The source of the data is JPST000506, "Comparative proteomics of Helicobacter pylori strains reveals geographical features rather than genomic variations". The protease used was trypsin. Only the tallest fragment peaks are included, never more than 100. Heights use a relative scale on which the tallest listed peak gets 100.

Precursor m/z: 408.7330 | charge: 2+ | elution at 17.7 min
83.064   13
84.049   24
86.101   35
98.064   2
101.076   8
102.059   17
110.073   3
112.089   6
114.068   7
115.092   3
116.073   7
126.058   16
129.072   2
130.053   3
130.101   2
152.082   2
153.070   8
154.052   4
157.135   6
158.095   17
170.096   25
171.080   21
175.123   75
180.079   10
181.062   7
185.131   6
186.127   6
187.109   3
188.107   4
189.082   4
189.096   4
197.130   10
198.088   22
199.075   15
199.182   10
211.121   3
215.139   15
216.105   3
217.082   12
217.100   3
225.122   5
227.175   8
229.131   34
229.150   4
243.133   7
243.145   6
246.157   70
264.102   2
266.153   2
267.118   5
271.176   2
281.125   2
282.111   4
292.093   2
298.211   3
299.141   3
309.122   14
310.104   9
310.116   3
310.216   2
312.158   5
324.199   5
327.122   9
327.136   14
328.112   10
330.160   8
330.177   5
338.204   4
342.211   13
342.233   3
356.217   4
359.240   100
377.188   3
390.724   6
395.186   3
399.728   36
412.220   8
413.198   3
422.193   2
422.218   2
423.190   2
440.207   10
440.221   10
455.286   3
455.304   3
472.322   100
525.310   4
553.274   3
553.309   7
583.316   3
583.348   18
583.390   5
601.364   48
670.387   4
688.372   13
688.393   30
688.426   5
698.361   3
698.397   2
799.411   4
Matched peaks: y2 +AR (246.157), y3 +L (359.240), y4 +L (472.322), y5 +E (601.364), y6 +S (688.393), y1-NH3 (158.095), y2-NH3 (229.131), y3-NH3 (342.211), y4-NH3 (455.304), y5-H2O (583.348), y6-H2O (670.387), b2-H2O (198.088), b2-NH3 (199.075), b3-H2O (327.136), b3-NH3 (328.112), b4-H2O (440.207), precursor-H2O++ (399.728), int(EL-CO) (215.139), int(SE) (217.082), int(EL-H2O) (225.122), int(LL) (227.175), int(EL) (243.133), int(LLA) (298.211), int(ELL-H2O) (338.204), int(ELL) (356.217)
Possible peptides:
1. QSELLAR 99%
Formula: C34H61N11O12
Monoisotopic mass: 815.4501 Da
Error: +1.6 ppm
Cleavages seen: 5 of 6
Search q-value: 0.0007